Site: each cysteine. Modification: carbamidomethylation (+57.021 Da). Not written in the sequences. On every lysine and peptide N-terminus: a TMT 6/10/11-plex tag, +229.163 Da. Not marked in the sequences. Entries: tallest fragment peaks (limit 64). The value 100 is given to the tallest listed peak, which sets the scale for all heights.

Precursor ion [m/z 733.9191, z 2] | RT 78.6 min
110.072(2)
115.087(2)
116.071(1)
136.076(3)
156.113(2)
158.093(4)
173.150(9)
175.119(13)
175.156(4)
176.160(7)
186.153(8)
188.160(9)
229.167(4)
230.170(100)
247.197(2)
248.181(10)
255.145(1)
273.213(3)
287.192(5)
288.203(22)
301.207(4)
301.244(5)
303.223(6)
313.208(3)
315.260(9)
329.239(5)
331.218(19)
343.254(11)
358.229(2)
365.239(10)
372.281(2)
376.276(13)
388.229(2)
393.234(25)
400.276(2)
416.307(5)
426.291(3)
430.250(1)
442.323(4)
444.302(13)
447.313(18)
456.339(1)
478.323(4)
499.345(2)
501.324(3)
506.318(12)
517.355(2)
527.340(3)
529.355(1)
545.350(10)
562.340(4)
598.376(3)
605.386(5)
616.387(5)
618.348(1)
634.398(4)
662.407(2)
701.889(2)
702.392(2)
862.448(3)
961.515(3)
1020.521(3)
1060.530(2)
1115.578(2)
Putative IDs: {"YIVGQDDAK": "99%"}
Formula: C60[13C]8H109N13[15N]2O20; Error: +3.7 ppm; Cleavages seen: 7 of 8; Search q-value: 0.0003; Protein's organism: Emiliania huxleyi; Stretches of unproven order: Q5-D6
Annotation:
136.076	immonium Y
230.170	tag ion
365.239	a1
376.276	y1
393.234	b1
447.313	y2
478.323	a2
506.318	b2
562.340	y3
605.386	b3
662.407	b4
862.448	y6
961.515	y7
1020.521	b7

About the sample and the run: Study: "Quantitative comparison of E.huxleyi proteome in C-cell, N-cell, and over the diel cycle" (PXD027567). Organism: Emiliania huxleyi. The peptides result from digestion with trypsin. Instrument and fragmentation method: Q Exactive HF, HCD.